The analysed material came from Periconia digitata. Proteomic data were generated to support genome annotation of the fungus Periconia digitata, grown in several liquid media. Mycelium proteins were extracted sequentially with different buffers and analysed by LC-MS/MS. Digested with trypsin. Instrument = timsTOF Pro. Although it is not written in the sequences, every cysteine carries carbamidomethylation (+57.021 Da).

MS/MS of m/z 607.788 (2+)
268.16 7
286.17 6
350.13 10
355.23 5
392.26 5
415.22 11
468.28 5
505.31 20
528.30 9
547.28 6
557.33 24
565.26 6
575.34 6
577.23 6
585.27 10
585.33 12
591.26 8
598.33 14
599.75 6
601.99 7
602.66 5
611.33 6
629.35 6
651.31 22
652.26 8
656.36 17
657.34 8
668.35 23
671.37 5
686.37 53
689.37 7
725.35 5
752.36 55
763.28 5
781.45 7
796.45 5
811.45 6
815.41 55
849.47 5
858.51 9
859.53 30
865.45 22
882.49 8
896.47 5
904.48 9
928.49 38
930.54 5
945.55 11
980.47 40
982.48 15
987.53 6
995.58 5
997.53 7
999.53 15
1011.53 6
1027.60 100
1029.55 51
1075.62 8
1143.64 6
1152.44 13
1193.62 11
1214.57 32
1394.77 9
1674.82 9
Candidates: {"SFDITNSFQR": "80%"}
Precursor neutral mass: 1213.561 Da
Peak labels: 350.13 = b3, 651.31 = y5, 752.36 = y6, 865.45 = y7, 980.47 = y8, 1214.57 = p